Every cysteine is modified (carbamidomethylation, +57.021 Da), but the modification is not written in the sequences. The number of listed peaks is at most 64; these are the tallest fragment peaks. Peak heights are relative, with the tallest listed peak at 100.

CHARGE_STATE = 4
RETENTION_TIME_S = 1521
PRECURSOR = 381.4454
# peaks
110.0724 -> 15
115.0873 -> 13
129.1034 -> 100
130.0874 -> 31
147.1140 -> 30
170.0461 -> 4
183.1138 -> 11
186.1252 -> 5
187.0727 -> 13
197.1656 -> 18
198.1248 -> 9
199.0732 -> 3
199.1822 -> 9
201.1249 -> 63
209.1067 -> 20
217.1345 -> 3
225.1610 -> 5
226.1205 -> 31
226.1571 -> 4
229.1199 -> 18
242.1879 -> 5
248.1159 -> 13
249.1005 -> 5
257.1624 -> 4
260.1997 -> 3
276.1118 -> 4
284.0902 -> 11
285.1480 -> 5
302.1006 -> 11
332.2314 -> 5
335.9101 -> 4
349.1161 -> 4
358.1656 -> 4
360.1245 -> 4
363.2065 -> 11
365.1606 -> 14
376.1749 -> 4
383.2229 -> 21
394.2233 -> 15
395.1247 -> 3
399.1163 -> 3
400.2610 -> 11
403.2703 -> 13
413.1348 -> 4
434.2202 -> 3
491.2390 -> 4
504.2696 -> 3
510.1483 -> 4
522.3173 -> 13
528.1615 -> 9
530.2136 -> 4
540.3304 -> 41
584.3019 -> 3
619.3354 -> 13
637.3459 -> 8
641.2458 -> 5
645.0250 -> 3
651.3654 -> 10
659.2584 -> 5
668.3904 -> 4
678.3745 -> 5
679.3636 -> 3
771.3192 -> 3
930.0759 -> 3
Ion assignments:
H immonium 110.0724
y(1)-H2O 129.1034
y(1)-NH3 130.0874
y(1) 147.1140
a(2) 201.1249
b(2) 229.1199
int(AGK) 257.1624
int(EDG-H2O) 284.0902
int(EDG) 302.1006
y(3) 332.2314
b(3) 358.1656
y(7)++ 383.2229
int(HAGK) 394.2233
y(4) 403.2703
int(PQHA) 434.2202
int(PQHAG) 491.2390
b(5) 530.2136
y(5) 540.3304
int(PQHAGK) 619.3354
b(6)-H2O 641.2458
y(6)-NH3 651.3654
b(6) 659.2584
y(6) 668.3904
Call: DLEDGEVPQHAGKK [0.99]
Modifications: none
Elemental formula: C64H103N19O24
Calculated mass: 1521.7423 Da
Mass error: +6.7 ppm
Intensity explained: 59%
Bond coverage: 10 of 13
Protein: Bromodomain-containing protein 3 (BRD3, Q15059)
Taxon: Homo sapiens

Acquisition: The sample was prepared from Homo sapiens. Digestion protease: trypsin. MS/MS fragmentation: HCD.